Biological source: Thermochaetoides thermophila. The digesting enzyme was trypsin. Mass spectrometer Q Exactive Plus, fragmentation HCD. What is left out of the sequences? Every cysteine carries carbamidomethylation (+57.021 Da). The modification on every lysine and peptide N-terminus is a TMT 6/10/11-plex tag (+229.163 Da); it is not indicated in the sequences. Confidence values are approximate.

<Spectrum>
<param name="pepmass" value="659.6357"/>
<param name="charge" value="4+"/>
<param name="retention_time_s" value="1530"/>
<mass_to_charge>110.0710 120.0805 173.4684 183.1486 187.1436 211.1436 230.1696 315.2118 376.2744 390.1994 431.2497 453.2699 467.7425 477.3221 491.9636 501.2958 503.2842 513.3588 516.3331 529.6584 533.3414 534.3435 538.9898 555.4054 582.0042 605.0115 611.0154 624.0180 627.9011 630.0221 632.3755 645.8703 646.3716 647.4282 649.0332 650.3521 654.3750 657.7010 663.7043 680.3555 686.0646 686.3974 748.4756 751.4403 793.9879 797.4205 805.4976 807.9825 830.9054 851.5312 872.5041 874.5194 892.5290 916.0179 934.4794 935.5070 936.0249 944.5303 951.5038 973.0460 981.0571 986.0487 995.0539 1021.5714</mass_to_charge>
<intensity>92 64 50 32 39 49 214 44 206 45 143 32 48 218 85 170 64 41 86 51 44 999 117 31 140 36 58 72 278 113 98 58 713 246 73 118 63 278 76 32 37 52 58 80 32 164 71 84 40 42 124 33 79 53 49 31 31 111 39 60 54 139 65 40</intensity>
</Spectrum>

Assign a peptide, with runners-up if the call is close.
CIFFHKPLLESGTLGTK (99%)

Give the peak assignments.
Imm-H (110.0710); Imm-F (120.0805); int PL-CO (183.1486); int PL (211.1436); tag ion (230.1696); y4-H2O++ (315.2118); y1 (376.2744); b1 (390.1994); b6+++ (431.2497); int PLLE (453.2699); b5++ (467.7425); y2 (477.3221); b8+++ (501.2958); b2 (503.2842); y3-H2O (516.3331); y3 (534.3435); b9+++ (538.9898); b10+++ (582.0042); b11+++ (611.0154); b12+++ (630.0221); b6++ (646.3716); y4 (647.4282); b3 (650.3521); b13+++ (663.7043); y5 (748.4756); b8++ (751.4403); b4 (797.4205); y6 (805.4976); b9++ (807.9825); y12++ (851.5312); b10++ (872.5041); y7-H2O (874.5194); y7 (892.5290); b11++ (916.0179); b5 (934.4794); b12-NH3++ (936.0249); b12++ (944.5303); b13-H2O++ (986.0487); b13++ (995.0539); y8 (1021.5714)

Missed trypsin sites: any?
No, none.

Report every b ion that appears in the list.
b1, b2, b3, b4, b5, b6, b8, b9, b10, b11, b12 and b13.

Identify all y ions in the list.
y1, y2, y3, y4, y5, y6, y7, y8 and y12.

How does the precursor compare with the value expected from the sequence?
Error in ppm: -1.5 (calculated m/z 659.6367).